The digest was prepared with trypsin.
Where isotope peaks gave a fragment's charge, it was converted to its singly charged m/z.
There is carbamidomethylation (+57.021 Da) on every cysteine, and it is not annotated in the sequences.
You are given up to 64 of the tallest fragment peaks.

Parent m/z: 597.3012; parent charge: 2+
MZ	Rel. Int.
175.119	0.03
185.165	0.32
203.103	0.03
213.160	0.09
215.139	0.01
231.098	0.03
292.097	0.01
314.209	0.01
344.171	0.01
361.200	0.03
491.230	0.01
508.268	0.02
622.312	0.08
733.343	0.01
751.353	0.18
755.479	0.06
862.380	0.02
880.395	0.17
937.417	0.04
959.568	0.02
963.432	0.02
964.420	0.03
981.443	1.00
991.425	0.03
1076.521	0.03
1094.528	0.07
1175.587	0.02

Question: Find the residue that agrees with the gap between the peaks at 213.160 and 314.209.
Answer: Taking the difference yields 101.049, in agreement with threonine (T), residue mass 101.048.

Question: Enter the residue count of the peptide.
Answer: Number of residues: 9.

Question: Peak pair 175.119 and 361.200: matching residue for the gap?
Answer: The spacing comes out at 186.081. That corresponds to tryptophan (W), residue mass 186.079.

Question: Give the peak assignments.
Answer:
  175.119 y1
  361.200 y2
  508.268 y3
  622.312 y4
  751.353 y5
  880.395 y6
  981.443 y7
  491.230 y7++
  1094.528 y8
  213.160 b2
  314.209 b3
  344.171 y2-NH3
  733.343 y5-H2O
  862.380 y6-H2O
  963.432 y7-H2O
  964.420 y7-NH3
  1076.521 y8-H2O
  185.165 a2
  203.103 internal-TE-CO
  215.139 internal-IT
  231.098 internal-TE

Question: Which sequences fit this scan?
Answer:
#1 VITEENFWR - confident, 99%

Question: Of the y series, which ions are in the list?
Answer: y1, y2, y3, y4, y5, y6, y7 and y8.

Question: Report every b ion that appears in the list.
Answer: b2 and b3.

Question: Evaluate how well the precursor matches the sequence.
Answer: Error in ppm: +0.1 (calculated m/z 597.3011).